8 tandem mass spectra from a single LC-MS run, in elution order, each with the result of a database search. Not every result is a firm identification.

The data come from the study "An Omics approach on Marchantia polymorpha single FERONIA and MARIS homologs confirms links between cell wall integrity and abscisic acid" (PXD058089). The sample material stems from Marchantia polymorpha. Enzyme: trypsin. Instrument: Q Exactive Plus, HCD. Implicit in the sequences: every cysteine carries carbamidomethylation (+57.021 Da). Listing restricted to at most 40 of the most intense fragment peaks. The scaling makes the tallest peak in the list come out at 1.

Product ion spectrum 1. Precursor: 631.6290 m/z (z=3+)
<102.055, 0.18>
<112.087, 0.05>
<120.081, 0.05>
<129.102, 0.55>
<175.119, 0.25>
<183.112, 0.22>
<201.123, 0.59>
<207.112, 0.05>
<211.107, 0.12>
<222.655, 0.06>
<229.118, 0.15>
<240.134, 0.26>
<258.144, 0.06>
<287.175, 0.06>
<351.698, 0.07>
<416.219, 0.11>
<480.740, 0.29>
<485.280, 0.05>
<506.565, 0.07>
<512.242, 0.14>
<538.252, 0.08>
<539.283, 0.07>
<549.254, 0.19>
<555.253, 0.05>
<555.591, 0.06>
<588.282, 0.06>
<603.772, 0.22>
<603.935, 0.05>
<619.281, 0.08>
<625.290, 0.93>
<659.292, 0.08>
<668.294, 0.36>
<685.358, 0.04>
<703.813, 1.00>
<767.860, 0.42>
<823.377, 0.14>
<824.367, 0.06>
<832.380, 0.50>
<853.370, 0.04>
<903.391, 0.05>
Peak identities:
102.055: a1
112.087: Imm-R-17
175.119: y1
201.123: a2
211.107: b2-18
222.655: y3^2+
229.118: b2
240.134: EK-18 internal
258.144: EK internal
287.175: y4^2+
351.698: y5^2+
416.219: y6^2+
480.740: y7^2+
512.242: y12^3+
538.252: y8^2+
539.283: b5-18
555.253: y13^3+
555.591: y13^3+ 13C
588.282: y14^3+
603.772: y9^2+
625.290: precursor-18^3+
659.292: y10-18^2+
668.294: y10^2+
685.358: y5-17
703.813: y11^2+
767.860: y12^2+
823.377: y13-18^2+
832.380: y13^2+
Matches:
1. EVEKAEMDEEEELRR via the M+1 peak (secure, 99%)

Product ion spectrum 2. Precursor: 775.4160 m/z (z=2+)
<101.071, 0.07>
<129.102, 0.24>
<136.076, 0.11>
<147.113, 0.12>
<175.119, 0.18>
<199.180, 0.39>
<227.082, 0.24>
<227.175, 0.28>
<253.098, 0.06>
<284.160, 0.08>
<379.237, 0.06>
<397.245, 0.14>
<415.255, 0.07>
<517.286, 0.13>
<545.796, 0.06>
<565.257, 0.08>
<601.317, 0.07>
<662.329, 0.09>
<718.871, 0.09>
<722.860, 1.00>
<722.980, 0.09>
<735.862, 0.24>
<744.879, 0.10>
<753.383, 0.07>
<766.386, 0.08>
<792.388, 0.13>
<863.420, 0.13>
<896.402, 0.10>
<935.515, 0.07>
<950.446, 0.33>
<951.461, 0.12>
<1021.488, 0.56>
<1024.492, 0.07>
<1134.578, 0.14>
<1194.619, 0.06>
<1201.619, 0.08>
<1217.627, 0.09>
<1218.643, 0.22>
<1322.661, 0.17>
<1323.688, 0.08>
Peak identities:
175.119: y1
199.180: a2
227.175: b2
397.245: b4-18
415.255: b4
565.257: y5
792.388: y7
863.420: y8
950.446: y9
1021.488: y10
1134.578: y11
1217.627: y12-18
1322.661: y13
Matches:
1. LLSTIASANISSESR via the M+1 peak (secure, 99%)

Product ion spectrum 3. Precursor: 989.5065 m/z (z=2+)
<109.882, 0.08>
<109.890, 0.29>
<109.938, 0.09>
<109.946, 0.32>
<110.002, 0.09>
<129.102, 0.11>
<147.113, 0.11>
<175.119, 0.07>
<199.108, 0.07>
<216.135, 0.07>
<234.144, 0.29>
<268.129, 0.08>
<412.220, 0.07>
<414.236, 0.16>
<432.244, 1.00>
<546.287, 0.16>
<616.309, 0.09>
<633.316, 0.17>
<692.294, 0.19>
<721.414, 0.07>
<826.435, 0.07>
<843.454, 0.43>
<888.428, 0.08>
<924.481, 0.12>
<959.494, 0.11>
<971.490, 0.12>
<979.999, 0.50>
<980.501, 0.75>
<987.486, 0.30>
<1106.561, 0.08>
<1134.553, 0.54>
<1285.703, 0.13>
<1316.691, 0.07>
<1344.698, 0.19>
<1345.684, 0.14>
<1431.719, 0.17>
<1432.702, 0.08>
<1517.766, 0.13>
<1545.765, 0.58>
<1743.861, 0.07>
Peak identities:
129.102: y1-18
147.113: y1
199.108: PT internal
216.135: y2-18
234.144: y2
412.220: PLSN internal
414.236: y4-18
432.244: y4
546.287: y5
616.309: b10^2+
633.316: y6
692.294: b5
721.414: y13^2+
826.435: y8-17
843.454: y8
888.428: b7
924.481: y16^2+
959.494: a8
979.999: precursor-18^2+
980.501: precursor-17^2+
987.486: b8
1106.561: a9
1134.553: b9
1285.703: y12
1316.691: a11
1344.698: b11
1431.719: b12
1517.766: a13
1545.765: b13
1743.861: b15
Matches:
1. EYNERPVVFPLSNPTSK via the M+1 peak (secure, 99%)

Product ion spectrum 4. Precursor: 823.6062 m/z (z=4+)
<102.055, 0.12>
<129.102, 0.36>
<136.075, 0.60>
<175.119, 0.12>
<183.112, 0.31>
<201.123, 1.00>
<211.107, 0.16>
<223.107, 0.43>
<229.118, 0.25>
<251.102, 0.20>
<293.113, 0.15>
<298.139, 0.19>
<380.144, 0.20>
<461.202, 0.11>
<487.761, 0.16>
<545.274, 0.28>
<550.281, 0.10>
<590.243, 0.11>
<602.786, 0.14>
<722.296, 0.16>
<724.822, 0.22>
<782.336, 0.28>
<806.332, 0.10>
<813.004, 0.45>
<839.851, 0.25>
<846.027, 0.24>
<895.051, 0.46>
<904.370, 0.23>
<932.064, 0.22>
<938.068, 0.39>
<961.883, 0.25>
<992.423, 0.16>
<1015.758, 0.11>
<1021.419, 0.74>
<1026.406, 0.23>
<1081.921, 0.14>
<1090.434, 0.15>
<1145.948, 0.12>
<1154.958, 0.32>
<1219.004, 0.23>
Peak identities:
102.055: a1
136.075: Imm-Y
175.119: y1
201.123: a2
211.107: b2-18
223.107: SY-28 internal
229.118: b2
251.102: SY internal
293.113: YE internal
298.139: b3-18
380.144: SYE internal
461.202: b4-18
487.761: y7^2+
545.274: y8^2+
590.243: b5-18
602.786: y9^2+
724.822: y11^2+
782.336: y12^2+
813.004: y19^3+
839.851: y13^2+
846.027: y20^3+
895.051: y21^3+
904.370: y14^2+
938.068: y22^3+
961.883: y15^2+
992.423: y23^3+
1026.406: y16^2+
1081.921: y17-17^2+
1090.434: y17^2+
1145.948: y18-18^2+
1154.958: y18^2+
1219.004: y19^2+
Matches:
1. EVSYEFVKEQEDEDDEDDDREWISQR via the M+1 peak (secure, 99%)

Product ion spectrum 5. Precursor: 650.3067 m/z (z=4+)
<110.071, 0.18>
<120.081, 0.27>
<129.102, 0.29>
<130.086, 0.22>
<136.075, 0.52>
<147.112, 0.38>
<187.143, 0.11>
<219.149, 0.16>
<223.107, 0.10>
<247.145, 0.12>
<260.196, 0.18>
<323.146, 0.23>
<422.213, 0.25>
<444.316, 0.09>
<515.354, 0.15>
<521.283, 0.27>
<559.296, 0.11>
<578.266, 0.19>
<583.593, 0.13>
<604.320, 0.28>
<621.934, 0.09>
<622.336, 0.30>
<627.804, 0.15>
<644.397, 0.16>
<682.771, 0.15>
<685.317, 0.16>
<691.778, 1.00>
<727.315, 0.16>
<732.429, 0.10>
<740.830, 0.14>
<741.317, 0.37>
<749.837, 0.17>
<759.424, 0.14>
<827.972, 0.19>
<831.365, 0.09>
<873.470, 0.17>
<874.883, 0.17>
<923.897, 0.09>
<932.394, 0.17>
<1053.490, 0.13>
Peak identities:
110.071: Imm-H
120.081: Imm-F
129.102: y1-18
130.086: y1-17
136.075: Imm-Y
147.112: y1
187.143: y3^2+
260.196: y2
323.146: b3
422.213: b4
444.316: y4
515.354: y5
521.283: b5
559.296: y10^2+
604.320: b6-18
622.336: b6
644.397: y6
682.771: b12-18^2+
685.317: y12^2+
691.778: b12^2+
740.830: y13-18^2+
741.317: b13^2+
749.837: y13^2+
759.424: y7
831.365: y14^2+
873.470: y8
874.883: y15^2+
932.394: y16^2+
Matches:
1. NAHVVTIDSYEDVPFNDEAALLK and a calcium ion in place of two protons (+37.947 Da), position not fixed by the fragments (probable, 90%)

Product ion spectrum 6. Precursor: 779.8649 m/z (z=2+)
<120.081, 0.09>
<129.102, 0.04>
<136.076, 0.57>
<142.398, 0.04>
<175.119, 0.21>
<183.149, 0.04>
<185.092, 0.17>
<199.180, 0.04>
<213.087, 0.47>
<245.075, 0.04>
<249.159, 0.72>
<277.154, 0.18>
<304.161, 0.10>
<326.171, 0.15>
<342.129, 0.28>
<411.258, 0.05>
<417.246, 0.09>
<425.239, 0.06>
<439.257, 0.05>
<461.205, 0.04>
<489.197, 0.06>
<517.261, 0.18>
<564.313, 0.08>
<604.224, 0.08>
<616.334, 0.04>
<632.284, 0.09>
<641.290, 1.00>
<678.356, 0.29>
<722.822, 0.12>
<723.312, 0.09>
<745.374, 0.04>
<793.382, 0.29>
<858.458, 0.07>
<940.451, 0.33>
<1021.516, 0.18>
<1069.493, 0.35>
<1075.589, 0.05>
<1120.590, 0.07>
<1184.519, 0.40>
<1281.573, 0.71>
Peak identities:
120.081: Imm-F
136.076: Imm-Y
175.119: y1
185.092: PD-28 internal
213.087: PD internal
245.075: DE internal
249.159: a2
277.154: b2
304.161: y2
342.129: PDE internal
417.246: y3
489.197: PDEF internal
564.313: y4
604.224: PDEFD internal
632.284: y10-18^2+
641.290: y10^2+
678.356: y5
722.822: y11^2+
793.382: y6
940.451: y7
1069.493: y8
1184.519: y9
1281.573: y10
Matches:
1. IYPDEFDNFLER via the M+1 peak (secure, 99%)

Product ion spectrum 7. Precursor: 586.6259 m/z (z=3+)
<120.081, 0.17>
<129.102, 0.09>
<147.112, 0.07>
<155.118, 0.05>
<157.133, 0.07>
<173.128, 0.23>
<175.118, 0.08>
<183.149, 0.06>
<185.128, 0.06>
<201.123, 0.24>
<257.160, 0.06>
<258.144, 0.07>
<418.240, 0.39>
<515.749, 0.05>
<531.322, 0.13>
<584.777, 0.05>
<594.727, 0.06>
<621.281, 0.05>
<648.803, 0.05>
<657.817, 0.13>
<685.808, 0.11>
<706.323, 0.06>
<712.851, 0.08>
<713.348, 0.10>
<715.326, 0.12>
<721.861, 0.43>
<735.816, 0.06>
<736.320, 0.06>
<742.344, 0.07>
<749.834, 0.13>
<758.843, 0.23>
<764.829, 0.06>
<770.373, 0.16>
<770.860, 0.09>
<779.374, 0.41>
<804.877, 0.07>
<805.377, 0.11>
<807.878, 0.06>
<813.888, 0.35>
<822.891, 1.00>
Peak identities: nothing assigned
Matches: no peptide assigned

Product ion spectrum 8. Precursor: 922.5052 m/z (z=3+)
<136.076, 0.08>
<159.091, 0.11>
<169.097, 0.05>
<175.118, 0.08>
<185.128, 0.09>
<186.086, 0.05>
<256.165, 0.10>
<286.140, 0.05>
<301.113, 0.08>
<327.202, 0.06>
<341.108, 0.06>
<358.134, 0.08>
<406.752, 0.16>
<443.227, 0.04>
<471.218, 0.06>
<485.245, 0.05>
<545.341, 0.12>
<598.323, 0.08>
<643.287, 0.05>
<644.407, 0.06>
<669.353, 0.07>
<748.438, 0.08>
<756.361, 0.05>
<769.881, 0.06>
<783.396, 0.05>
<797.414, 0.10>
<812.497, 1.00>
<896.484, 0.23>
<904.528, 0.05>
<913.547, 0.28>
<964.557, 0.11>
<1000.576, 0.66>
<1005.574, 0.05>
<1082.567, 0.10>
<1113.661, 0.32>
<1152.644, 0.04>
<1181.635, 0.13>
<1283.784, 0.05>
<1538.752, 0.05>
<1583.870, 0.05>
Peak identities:
159.091: Imm-W
169.097: PA internal
175.118: y1
185.128: b2
186.086: GQ internal
256.165: b3
286.140: DGL internal
301.113: GQD internal
327.202: b4
358.134: GQDG internal
406.752: y8^2+
545.341: y5
598.323: b7
644.407: y6
669.353: b8
797.414: b9
812.497: y8
896.484: b10
913.547: y9
1000.576: y10
1082.567: b11
1113.661: y11
1181.635: b12
1538.752: b16
1583.870: y16
Matches:
1. IAAAN(+0.98)GVAQVWVGQDGLLSTPAVSGIIR via the M+1 peak (probable, 90%)